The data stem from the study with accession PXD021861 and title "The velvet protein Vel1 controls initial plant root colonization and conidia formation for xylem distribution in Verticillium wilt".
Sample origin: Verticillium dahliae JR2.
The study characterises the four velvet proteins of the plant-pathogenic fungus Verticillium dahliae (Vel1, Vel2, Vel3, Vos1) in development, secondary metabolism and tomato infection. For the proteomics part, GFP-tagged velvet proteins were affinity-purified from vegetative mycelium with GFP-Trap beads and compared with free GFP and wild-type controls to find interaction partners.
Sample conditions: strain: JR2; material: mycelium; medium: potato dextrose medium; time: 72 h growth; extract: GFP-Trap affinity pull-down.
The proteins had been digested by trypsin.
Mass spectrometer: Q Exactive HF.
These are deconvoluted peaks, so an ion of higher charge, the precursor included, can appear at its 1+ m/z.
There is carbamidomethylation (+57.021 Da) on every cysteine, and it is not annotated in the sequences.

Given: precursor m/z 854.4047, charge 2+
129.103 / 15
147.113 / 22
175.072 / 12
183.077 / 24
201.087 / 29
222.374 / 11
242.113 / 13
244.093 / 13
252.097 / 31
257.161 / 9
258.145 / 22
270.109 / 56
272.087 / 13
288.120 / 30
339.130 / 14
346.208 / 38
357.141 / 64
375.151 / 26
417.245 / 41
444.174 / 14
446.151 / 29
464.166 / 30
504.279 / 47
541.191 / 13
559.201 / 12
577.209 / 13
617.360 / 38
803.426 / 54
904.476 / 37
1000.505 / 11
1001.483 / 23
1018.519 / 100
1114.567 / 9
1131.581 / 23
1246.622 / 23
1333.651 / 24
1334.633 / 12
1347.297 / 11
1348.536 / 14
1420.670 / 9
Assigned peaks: 147.113: y1 +K; 346.208: y3 +AQ; 417.245: y4 +A; 504.279: y5 +S; 617.360: y6 +L; 803.426: y8 +GE; 904.476: y9 +T; 1018.519: y10 +N; 1131.581: y11 +I; 1246.622: y12 +D; 1333.651: y13 +S; 1420.670: y14 +S; 201.087: b2 +[Acetyl]-AS; 288.120: b3 +S; 375.151: b4 +S; 577.209: b6 +SD; 129.103: y1-H2O; 257.161: y2-H2O; 258.145: y2-NH3; 1000.505: y10-H2O; 1001.483: y10-NH3; 1114.567: y11-NH3; 183.077: b2-H2O; 270.109: b3-H2O; 357.141: b4-H2O; 444.174: b5-H2O; 559.201: b6-H2O; 175.072: int. SS
Peptide matches:
1. [Acetyl]-ASSSSDINTGELSAAQK (99%)
Molecular formula: C68H114N20O31
Calculated monoisotopic mass: 1706.7959 Da
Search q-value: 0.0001
Measured neutral mass: 1706.795 Da